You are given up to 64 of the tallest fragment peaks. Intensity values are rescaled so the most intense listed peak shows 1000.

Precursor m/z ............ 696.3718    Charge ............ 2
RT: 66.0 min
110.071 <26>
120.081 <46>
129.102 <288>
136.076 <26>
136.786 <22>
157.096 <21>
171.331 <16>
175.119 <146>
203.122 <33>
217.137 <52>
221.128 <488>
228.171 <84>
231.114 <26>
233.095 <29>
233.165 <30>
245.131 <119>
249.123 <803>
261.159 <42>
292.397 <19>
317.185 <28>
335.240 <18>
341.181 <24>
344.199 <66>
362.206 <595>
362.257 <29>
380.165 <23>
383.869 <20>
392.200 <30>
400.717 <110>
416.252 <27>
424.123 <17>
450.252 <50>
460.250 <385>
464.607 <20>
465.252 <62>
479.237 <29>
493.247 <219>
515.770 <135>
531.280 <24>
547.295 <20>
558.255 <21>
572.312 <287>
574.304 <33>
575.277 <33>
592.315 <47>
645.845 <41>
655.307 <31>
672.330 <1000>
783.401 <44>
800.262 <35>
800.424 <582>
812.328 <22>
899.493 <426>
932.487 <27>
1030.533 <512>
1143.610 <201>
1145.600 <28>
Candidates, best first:
  TFIMVKPDGVER | firm
Elemental formula: C62H102N16O18S | Precursor error: +0.8 ppm | Share of listed intensity explained: 93% | Backbone bonds with an ion: 9 of 11 | Protein: Nucleoside diphosphate kinase (ndk, A0ABM5LXW5) | Taxon: Bacillus atrophaeus | Precursor neutral mass: 1390.729 Da
Identified fragments:
  120.081 immonium F
  129.102 internal GV-CO
  157.096 internal GV
  175.119 y1
  217.137 internal IM-CO
  221.128 a2
  228.171 internal VK
  231.114 b2-H2O
  233.165 internal FI-CO
  245.131 internal IM
  249.123 b2
  261.159 internal FI
  341.181 internal KPD
  344.199 b3-H2O
  362.206 b3
  392.200 y7-NH3^2
  400.717 y7^2
  450.252 y8^2
  460.250 y4
  465.252 a4
  493.247 b4
  515.770 y9^2
  558.255 y5-NH3
  572.312 y10^2
  574.304 b5-H2O
  575.277 y5
  592.315 b5
  645.845 y11^2
  655.307 y6-NH3
  672.330 y6
  783.401 y7-NH3
  800.424 y7
  899.493 y8
  932.487 b8
  1030.533 y9
  1143.610 y10

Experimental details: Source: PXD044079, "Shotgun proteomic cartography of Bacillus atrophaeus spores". The origin of the sample is Bacillus atrophaeus ATCC 9372. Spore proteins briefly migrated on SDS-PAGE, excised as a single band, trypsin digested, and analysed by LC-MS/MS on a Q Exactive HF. The sample: strain: ATCC 9372; material: spores; extract: SDS-PAGE single band, trypsin digest. The peptides result from digestion with trypsin. Measured on Q Exactive HF.